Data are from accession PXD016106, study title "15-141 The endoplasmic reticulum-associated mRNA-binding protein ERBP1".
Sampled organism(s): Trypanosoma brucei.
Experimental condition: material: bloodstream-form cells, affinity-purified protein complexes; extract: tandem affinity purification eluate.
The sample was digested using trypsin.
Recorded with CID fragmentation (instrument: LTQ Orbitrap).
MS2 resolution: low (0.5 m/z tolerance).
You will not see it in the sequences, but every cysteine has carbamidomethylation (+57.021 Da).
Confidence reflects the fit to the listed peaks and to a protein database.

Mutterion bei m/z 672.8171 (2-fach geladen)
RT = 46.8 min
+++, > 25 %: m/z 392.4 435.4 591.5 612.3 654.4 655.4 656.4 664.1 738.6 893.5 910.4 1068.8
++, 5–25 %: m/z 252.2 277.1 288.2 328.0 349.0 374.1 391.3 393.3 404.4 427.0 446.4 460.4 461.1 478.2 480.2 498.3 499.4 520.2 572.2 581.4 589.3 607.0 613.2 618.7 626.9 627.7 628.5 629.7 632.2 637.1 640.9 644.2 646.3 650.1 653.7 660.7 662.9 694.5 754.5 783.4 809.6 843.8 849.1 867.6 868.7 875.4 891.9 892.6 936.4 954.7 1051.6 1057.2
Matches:
1. M(ox)ENSEFGVFLR (confidence 99%)
Modifications: oxidation on M1
Chemical formula: C59H89N15O19S
Theoretical neutral mass: 1343.6180 Da
Error: +1.2 ppm
Explained intensity: 36%
Protein: Clathrin coat assembly protein, putative (Tb11.02.2410, Q385T8)
Taxon: Trypanosoma brucei
Order not fixed by the main ion series: M1-E2, G7-V8, L10-R11
Fragment matches: b2 (277.1), y2 (288.2), b3 (391.3), y3 (435.4), b4-H2O (460.4), b4 or y8++ (478.2), y5 (591.5), precursor-H2O++ (664.1), y6 (738.6), b6 (754.5), a7 (783.4), y7 (867.6), y7 13C (868.7), b8-NH3 (893.5), y8 (954.7), y9-NH3 (1051.6), y9 (1068.8)